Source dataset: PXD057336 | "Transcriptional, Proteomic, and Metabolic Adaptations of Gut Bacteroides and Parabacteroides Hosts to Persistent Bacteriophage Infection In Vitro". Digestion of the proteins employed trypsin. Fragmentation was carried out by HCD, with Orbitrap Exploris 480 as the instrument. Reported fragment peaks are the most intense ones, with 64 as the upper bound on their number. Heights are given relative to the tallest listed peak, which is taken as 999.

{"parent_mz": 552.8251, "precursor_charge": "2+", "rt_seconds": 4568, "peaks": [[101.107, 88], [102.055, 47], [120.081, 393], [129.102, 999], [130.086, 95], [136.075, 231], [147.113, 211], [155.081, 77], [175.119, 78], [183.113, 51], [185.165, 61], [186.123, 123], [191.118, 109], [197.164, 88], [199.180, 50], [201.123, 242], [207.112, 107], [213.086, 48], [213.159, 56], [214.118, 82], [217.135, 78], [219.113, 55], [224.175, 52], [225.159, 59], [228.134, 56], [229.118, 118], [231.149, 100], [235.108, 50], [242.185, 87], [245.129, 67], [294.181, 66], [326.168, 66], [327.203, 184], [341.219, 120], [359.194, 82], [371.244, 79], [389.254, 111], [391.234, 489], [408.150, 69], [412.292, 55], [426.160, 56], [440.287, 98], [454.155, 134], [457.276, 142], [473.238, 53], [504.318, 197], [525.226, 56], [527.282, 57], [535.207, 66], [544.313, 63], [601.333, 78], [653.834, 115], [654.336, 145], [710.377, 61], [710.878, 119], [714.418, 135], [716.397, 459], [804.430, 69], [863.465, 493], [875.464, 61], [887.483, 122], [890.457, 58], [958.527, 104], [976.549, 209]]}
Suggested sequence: KLFPDIPFK
How sure: 0.99
Not ruled out: nothing close
PTMs: none | Share of listed intensity explained: 60% | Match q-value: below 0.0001
Fragment annotation: a1 = 101.11; Imm-F = 120.08; y1-H2O = 129.10; y1-NH3 = 130.09; y1 = 147.11; internal DI-CO = 201.12; internal PD = 213.09; internal FP-CO = 217.14; b2-H2O = 224.18; b2-NH3 = 225.16; internal DI = 229.12; b2 = 242.19; internal FP = 245.13; y2 = 294.18; internal PDI = 326.17; b3-H2O = 371.24; b3 = 389.25; y3 = 391.23; internal LFPD = 473.24; y4 = 504.32; p-NH3++ = 544.31; b5 = 601.33; b6 = 714.42; y6 = 716.40; y7 = 863.47; y8 = 976.55